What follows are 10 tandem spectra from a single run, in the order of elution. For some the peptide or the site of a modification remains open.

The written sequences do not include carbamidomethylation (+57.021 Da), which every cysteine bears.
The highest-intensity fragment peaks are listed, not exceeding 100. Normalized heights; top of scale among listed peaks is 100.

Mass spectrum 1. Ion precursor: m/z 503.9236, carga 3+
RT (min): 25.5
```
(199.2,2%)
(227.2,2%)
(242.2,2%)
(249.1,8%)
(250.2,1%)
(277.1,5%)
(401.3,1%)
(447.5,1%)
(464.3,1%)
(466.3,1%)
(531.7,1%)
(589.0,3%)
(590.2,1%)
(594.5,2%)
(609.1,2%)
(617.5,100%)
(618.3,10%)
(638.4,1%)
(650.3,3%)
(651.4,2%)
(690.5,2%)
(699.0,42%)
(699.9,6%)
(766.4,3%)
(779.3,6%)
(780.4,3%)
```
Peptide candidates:
- IYGNQDT(+27.99)SSQLKK 0.15
- IYGNQDTS(+27.99)SQLKK 0.10
- IYGNQDTSS(+27.99)QLKK 0.10
Localization is not certain.
What each peak is (top candidate):
249.1	a_2
277.1	b_2
589.0	y_10^2
617.5	y_11^2
699.0	y_12^2

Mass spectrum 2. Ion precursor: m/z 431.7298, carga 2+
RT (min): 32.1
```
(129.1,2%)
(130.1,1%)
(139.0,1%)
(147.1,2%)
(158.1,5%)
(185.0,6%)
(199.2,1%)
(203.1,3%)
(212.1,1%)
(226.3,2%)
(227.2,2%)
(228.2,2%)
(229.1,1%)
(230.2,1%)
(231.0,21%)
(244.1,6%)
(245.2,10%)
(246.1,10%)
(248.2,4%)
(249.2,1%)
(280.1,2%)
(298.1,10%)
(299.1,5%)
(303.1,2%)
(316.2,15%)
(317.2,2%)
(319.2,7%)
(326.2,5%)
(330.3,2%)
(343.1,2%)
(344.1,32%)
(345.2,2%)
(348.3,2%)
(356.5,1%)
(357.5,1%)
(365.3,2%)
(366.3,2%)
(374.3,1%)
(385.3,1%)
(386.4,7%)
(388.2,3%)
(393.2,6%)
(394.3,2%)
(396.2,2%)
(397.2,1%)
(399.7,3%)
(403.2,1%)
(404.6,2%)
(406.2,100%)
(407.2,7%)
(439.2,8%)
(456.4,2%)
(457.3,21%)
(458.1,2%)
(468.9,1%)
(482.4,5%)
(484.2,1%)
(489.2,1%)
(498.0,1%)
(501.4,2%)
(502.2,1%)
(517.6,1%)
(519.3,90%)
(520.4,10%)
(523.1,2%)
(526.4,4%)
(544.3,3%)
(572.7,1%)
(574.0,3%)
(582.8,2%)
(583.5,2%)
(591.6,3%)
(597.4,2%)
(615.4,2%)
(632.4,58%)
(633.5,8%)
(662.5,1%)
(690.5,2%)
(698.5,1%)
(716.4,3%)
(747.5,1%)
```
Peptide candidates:
- N(+0.98)DLISATK 0.99
Precursor mass error: +0.8 ppm; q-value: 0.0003
What each peak is:
129.1	y_1-H2O
147.1	y_1
203.1	a_2
231.0	b_2
248.2	y_2
316.2	a_3
319.2	y_3
326.2	b_3-H2O
344.1	b_3
388.2	y_4-H2O
406.2	y_4
407.2	y_4 13C
439.2	b_4-H2O
457.3	b_4
458.1	b_4 13C
519.3	y_5
520.4	y_5 13C
544.3	b_5
597.4	b_6-H2O
632.4	y_6
633.5	y_6 13C
716.4	b_7

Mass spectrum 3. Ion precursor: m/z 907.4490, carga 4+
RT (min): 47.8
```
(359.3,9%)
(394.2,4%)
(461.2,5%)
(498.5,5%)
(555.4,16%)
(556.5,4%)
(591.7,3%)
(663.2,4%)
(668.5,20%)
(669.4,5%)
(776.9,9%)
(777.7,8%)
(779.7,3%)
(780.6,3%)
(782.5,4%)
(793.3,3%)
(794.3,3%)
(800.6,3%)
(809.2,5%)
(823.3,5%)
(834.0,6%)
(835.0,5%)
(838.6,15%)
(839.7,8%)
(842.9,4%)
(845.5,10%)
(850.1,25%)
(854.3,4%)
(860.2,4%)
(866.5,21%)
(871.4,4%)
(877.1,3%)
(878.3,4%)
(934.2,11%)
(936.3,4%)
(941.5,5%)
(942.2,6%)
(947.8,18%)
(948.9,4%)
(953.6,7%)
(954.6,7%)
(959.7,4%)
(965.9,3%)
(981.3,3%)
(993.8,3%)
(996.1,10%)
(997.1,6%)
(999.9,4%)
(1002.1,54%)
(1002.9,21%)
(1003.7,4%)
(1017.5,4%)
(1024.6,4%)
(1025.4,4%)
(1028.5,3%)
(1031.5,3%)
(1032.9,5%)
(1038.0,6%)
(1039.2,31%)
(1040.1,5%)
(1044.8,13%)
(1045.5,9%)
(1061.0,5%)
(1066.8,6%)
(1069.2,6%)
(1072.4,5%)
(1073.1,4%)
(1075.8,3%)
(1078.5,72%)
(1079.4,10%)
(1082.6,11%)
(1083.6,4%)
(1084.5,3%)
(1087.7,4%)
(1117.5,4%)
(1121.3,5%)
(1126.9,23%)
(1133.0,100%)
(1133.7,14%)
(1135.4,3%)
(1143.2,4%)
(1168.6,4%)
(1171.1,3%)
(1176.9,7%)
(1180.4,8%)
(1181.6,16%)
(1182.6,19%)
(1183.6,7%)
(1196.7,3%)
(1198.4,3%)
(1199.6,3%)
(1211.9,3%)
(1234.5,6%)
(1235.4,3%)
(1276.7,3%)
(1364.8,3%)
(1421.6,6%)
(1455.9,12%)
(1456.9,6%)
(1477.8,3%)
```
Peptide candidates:
- VMYTQYEDESFTKHTVNPNMKEDGILGPIIR as its M+1 isotope 0.75
- VMYTQYEDESFTKHTVN(+0.98)PNMKEDGILGPIIR 0.10
- VMYTQ(+0.98)YEDESFTKHTVNPNMKEDGILGPIIR 0.10
A deamidated peptide is hard to tell from a heavier isotope of the unmodified one.
What each peak is (top candidate):
394.2	b_3
498.5	y_4
555.4	y_5
556.5	y_5 13C
668.5	y_6
669.4	y_6 13C
776.9	y_14^2
834.0	y_15^2
838.6	y_8
839.7	y_8 13C
866.5	y_23^3
934.2	y_17^2
947.8	y_25^3
953.6	y_9
1002.1	y_26^3
1044.8	y_27^3
1066.8	y_19^2
1078.5	y_28^3
1082.6	y_10
1083.6	y_10 13C
1133.0	y_29^3
1143.2	b_19^2
1455.9	y_13
1456.9	y_13 13C

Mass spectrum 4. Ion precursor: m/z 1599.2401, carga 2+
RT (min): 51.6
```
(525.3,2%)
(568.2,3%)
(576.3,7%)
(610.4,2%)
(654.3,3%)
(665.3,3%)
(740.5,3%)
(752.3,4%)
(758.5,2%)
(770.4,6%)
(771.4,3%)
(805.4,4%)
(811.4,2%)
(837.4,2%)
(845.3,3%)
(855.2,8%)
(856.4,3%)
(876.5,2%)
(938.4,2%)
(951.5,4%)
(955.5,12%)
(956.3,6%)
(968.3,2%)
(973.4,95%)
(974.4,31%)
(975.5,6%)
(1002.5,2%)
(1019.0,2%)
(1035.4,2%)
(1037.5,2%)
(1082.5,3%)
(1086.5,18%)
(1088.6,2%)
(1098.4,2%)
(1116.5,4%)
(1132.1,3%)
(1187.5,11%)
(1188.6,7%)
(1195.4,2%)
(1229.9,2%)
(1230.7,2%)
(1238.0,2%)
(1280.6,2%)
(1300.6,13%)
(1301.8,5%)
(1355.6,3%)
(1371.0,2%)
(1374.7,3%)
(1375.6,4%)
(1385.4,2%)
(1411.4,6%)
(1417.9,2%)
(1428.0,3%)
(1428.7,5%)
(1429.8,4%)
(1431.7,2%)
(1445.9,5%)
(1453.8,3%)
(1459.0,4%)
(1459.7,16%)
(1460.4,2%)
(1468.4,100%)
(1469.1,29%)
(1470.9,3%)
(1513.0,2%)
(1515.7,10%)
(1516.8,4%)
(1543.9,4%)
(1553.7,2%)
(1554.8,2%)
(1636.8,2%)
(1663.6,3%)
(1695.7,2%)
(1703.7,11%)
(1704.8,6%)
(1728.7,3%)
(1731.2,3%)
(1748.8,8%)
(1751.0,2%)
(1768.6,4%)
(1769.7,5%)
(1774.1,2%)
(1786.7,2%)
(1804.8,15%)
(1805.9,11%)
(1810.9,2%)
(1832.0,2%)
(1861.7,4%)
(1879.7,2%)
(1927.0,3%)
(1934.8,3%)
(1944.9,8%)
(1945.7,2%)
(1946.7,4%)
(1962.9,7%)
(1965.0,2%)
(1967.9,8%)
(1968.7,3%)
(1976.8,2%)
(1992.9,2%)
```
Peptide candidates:
- NFPPSQDASGDLYTTSSQLTLPATQCPDGK as its M+1 isotope 0.85
What each peak is:
525.3	b_5-H2O
576.3	y_5
654.3	b_6-NH3
805.4	y_7
955.5	y_9-H2O
973.4	y_9
974.4	y_9 13C
1086.5	y_10
1116.5	b_11
1187.5	y_11
1188.6	y_11 13C
1300.6	y_12
1301.8	y_12 13C
1375.6	b_13-NH3
1428.7	y_13
1429.8	y_13 13C
1459.7	y_28-H2O^2 or y_28-NH3^2
1468.4	y_28^2
1515.7	y_14
1516.8	y_14 13C
1703.7	y_16
1704.8	y_16 13C
1768.6	b_17
1769.7	b_17 13C
1804.8	y_17
1805.9	y_17 13C
1879.7	b_18-NH3
1967.9	y_18
1968.7	y_18 13C
1992.9	b_19-NH3

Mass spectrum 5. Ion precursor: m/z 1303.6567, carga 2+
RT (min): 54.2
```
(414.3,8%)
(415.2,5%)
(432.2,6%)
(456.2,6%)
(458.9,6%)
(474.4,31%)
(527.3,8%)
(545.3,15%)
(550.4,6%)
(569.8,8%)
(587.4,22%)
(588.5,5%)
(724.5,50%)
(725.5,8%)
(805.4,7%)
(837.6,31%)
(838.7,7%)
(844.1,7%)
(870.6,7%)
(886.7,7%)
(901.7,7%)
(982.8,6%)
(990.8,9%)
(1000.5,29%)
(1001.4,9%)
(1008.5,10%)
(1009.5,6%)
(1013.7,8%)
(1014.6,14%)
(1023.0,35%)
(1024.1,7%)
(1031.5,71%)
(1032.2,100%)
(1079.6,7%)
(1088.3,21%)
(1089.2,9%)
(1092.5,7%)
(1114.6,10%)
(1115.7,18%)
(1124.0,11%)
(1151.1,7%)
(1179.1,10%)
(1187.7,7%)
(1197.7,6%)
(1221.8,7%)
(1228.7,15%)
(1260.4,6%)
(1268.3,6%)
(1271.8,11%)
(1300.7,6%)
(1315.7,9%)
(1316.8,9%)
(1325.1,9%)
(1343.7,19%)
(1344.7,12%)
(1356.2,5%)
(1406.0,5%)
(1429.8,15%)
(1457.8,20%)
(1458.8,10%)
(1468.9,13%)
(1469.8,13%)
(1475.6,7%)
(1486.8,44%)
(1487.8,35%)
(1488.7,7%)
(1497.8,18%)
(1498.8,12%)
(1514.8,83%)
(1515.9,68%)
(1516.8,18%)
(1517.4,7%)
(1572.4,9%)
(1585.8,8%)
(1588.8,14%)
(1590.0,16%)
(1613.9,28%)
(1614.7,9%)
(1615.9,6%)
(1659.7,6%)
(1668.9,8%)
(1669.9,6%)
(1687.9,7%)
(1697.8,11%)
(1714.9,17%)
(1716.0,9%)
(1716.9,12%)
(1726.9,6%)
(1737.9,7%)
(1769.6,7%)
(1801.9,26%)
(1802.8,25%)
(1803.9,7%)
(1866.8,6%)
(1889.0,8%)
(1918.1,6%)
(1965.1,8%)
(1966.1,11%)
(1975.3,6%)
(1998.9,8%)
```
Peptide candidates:
- TMQALPYSTVGNS(+27.99)NNYLHLSVLR 0.85
Precursor mass error: +1.1 ppm
What each peak is:
414.3	b_4-H2O
432.2	b_4
456.2	y_4-H2O
474.4	y_4
527.3	b_5-H2O
545.3	b_5
587.4	y_5
588.5	y_5 13C
724.5	y_6
725.5	y_6 13C
805.4	b_7
837.6	y_7
838.7	y_7 13C
901.7	y_16^2
1031.5	y_18^2
1088.3	y_19^2
1092.5	b_10
1114.6	y_9
1187.7	y_21^2
1228.7	y_10
1343.7	y_11
1344.7	y_11 13C
1457.8	y_12
1458.8	y_12 13C
1475.6	b_14-NH3
1497.8	y_13-NH3
1498.8	y_13-NH3 13C
1514.8	y_13
1515.9	y_13 13C
1588.8	b_15-H2O
1613.9	y_14
1614.7	y_14 13C
1697.8	y_15-NH3
1714.9	y_15
1716.0	y_15 13C
1801.9	y_16
1802.8	y_16 13C
1965.1	y_17
1966.1	y_17 13C

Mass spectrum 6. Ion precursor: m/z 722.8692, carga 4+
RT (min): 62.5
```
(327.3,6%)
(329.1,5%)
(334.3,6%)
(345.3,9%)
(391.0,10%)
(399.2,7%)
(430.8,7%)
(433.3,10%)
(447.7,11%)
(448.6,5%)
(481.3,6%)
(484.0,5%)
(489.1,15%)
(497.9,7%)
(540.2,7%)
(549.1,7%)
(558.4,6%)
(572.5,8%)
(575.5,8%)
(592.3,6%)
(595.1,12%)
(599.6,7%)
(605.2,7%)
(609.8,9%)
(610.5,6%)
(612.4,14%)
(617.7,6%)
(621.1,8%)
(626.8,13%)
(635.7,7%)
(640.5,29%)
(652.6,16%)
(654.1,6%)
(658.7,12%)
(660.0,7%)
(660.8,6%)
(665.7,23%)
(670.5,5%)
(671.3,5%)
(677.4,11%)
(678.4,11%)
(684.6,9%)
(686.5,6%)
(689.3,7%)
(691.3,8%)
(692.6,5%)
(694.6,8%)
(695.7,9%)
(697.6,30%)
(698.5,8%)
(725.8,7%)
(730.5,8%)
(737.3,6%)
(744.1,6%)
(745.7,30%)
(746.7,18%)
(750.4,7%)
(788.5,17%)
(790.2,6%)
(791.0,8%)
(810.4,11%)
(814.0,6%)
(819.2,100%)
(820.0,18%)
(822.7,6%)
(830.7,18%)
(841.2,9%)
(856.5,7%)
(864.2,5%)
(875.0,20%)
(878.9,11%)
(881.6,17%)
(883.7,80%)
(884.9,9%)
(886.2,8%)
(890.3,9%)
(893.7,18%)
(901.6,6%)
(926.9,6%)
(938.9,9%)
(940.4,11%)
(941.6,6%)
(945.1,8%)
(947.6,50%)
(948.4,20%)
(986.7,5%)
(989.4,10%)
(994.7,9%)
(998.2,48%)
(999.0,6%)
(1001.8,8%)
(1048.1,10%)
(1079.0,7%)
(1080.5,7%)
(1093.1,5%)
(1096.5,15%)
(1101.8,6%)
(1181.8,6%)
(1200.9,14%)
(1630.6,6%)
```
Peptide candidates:
- LREQLGPVTQEFWDN(+0.98)LEKETEGLR 0.60
- LREQLGPVTQ(+0.98)EFWDNLEKETEGLR 0.25
- LREQLGPVTQEFWDNLEKETEGLR as its M+1 isotope 0.10
What each peak is (top candidate):
327.3	y_3-H2O
345.3	y_3
399.2	b_3
447.7	b_8^2
481.3	y_8^2
575.5	y_5
612.4	a_5
640.5	b_5
686.5	y_6-H2O
697.6	b_6
698.5	b_6 13C
788.5	y_20^3
819.2	y_13^2
883.7	y_14^2
893.7	b_8
947.6	y_15^2
994.7	b_9
998.2	y_16^2
1048.1	y_17^2
1093.1	b_18^2
1096.5	y_18^2
1181.8	y_20^2

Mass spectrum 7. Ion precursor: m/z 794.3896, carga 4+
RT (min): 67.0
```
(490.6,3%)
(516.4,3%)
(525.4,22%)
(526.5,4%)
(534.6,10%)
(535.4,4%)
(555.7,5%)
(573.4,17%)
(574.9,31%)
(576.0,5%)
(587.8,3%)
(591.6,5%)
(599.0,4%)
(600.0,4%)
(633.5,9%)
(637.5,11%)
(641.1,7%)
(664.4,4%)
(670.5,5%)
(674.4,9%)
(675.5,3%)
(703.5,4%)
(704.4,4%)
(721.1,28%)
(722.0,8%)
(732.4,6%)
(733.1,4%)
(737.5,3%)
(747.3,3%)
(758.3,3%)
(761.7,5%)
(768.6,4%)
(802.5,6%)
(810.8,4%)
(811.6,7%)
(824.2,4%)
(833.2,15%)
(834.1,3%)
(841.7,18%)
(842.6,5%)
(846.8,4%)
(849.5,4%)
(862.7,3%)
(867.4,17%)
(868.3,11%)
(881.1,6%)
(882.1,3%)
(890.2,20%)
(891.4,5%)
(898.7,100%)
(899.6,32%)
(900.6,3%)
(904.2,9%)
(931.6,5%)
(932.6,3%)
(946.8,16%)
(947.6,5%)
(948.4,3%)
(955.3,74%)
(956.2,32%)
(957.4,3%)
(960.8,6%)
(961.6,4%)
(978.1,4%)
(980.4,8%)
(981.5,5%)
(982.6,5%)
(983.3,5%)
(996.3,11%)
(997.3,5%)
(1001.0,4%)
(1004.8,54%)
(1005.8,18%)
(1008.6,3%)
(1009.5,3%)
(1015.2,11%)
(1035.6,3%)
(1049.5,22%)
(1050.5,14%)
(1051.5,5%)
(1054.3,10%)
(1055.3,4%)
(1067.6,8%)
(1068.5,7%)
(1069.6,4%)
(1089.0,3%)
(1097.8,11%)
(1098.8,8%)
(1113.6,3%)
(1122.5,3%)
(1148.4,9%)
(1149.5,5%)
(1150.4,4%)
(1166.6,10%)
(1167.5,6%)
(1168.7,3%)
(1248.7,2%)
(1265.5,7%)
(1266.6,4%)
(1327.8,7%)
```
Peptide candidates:
- MPCAEDYLSVVLN(+0.98)QLCVLHEKTPVSDR 0.75
- MPCAEDYLSVVLNQ(+0.98)LCVLHEKTPVSDR 0.15
Localization is not certain.
What each peak is (top candidate):
573.4	y_5
633.5	b_11^2
637.5	y_16^3
674.4	y_6
675.5	y_6 13C
721.1	y_12^2
841.7	y_14^2
867.4	b_7
868.3	b_7 13C
890.2	y_15-H2O^2
898.7	y_15^2
931.6	y_8
932.6	y_8 13C
946.8	y_16-H2O^2
955.3	y_16^2
980.4	b_8
981.5	b_8 13C
996.3	y_17-H2O^2
1004.8	y_17^2
1049.5	b_9-H2O
1050.5	b_9-H2O 13C
1054.3	b_18^2
1067.6	b_9
1148.4	b_10-H2O
1149.5	b_10-H2O 13C
1166.6	b_10
1167.5	b_10 13C

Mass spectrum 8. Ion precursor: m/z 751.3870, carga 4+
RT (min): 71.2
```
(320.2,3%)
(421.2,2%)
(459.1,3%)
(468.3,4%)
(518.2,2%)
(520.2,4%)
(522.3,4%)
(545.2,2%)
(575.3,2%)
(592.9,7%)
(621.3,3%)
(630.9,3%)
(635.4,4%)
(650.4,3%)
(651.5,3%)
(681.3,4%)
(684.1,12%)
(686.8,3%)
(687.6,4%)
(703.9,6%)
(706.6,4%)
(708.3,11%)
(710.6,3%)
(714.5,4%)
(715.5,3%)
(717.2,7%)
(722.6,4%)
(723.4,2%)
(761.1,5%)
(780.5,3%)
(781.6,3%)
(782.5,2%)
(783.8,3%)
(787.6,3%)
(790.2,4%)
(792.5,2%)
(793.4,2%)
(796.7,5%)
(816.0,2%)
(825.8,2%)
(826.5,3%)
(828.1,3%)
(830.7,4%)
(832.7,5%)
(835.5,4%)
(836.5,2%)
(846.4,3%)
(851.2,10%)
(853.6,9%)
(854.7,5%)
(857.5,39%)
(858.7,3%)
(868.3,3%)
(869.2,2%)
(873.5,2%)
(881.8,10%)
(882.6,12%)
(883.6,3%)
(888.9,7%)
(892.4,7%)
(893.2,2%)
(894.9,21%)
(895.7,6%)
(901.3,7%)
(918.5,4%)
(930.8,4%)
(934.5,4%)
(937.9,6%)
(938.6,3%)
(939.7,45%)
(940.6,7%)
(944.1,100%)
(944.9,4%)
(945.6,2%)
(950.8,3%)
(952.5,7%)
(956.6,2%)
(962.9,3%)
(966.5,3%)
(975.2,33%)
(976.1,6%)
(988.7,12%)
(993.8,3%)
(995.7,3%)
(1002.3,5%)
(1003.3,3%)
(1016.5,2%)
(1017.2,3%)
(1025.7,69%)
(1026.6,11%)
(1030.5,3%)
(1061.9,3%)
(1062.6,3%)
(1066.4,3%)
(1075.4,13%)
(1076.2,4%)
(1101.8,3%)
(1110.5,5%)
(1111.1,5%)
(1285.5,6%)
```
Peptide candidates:
- TAFISDFAVTADGN(+0.98)AFIGDIKDKVTAWK 0.75
- TAFISDFAVTADGNAFIGDIKDKVTAWK as its M+1 isotope 0.15
A deamidated peptide is hard to tell from a heavier isotope of the unmodified one.
What each peak is (top candidate):
320.2	b_3
635.4	b_6
853.6	b_8
854.7	b_8 13C
857.5	y_24^3
882.6	y_16^2
939.7	y_17^2
944.1	y_26^3
952.5	b_9
975.2	y_18^2 or y_8
1025.7	y_19^2
1075.4	y_20^2

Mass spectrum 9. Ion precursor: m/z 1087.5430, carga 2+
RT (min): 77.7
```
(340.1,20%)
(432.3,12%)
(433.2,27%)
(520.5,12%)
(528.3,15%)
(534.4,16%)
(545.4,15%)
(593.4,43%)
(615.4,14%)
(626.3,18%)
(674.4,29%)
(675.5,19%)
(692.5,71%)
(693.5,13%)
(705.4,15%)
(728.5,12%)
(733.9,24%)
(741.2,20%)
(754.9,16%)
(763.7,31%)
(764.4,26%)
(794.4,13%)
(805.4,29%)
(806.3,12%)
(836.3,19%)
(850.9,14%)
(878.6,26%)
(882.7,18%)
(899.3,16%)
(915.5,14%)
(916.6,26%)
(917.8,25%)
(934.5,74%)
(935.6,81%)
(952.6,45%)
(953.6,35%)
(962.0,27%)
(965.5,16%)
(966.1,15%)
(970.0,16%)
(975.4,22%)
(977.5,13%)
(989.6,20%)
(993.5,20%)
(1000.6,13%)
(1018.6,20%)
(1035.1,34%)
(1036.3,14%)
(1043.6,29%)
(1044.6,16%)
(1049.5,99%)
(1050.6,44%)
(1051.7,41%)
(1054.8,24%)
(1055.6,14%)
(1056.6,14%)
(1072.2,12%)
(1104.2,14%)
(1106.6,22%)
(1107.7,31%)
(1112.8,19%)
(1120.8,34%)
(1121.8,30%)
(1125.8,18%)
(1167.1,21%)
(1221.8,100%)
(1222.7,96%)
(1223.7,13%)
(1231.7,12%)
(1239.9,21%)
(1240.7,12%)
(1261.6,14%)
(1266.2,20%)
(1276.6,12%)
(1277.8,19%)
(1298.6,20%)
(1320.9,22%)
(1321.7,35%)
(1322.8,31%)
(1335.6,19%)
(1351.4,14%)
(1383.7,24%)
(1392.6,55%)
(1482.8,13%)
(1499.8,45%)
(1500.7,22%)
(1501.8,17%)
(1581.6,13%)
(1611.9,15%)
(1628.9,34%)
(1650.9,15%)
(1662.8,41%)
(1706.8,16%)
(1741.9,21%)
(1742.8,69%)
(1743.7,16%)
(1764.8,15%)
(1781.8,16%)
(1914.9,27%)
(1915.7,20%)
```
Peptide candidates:
- TAFISDFAVTADGN(+0.98)AFIGDIK 0.55
What each peak is:
432.3	y_4
433.2	b_4
520.5	b_5
528.3	y_5-NH3
545.4	y_5
674.4	y_6-H2O
692.5	y_6
693.5	y_6 13C
763.7	y_7
764.4	b_7-H2O
878.6	y_8
934.5	b_9-H2O
935.6	y_9
952.6	b_9
1050.6	y_10
1106.6	b_11-H2O
1222.7	y_12
1223.7	y_12 13C
1321.7	y_13
1322.8	y_13 13C
1392.6	y_14
1482.8	b_15
1611.9	b_16-H2O
1741.9	y_17
1742.8	b_17
1743.7	b_17 13C
1781.8	b_18-H2O
1914.9	b_19
1915.7	b_19 13C

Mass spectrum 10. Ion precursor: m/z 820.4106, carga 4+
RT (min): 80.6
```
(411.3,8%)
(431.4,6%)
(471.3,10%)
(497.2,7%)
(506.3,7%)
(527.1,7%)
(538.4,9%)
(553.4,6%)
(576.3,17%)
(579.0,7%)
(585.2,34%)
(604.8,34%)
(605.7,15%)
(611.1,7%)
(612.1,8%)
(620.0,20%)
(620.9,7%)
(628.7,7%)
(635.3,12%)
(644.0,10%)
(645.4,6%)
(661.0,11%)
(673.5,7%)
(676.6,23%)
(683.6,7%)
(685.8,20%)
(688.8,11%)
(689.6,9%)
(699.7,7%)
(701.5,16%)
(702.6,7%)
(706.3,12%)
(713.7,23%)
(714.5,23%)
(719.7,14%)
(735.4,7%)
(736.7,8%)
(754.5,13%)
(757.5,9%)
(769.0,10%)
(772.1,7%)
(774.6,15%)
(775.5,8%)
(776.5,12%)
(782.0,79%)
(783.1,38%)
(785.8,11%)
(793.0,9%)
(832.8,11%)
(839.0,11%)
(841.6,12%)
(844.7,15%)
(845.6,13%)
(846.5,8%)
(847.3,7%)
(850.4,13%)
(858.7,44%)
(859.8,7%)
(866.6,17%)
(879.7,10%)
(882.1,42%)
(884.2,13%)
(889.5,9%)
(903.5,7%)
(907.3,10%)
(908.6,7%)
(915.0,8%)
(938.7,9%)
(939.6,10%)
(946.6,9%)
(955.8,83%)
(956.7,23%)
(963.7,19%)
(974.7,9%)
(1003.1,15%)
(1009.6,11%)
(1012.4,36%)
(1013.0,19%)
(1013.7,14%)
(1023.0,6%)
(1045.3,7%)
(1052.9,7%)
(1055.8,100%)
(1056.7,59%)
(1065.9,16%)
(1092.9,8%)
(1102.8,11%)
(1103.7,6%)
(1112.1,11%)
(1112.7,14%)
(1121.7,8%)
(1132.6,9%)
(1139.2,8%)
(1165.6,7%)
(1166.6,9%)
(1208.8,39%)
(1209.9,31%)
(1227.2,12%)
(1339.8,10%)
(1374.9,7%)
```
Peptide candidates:
- NVKENIQDN(+0.98)ISLFSLGMGFDVDYDFLKR 0.45
- N(+0.98)VKENIQDNISLFSLGMGFDVDYDFLKR 0.15
- NVKEN(+0.98)IQDNISLFSLGMGFDVDYDFLKR 0.15
Localization is not certain.
What each peak is (top candidate):
471.3	b_4 or b_8^2
685.8	b_12^2
782.0	y_13^2
841.6	y_6
882.1	y_15^2
938.7	y_7-H2O
939.6	y_7-NH3
955.8	y_16^2
1012.4	y_17^2
1055.8	y_8 or y_18^2
1227.2	y_21^2
1374.9	y_11

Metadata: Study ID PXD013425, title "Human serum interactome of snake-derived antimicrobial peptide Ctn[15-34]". The sample originates from Homo sapiens. The digesting enzyme was trypsin. Instrument: LTQ Orbitrap Velos, CID. Fragment m/z values are accurate only to about 0.5.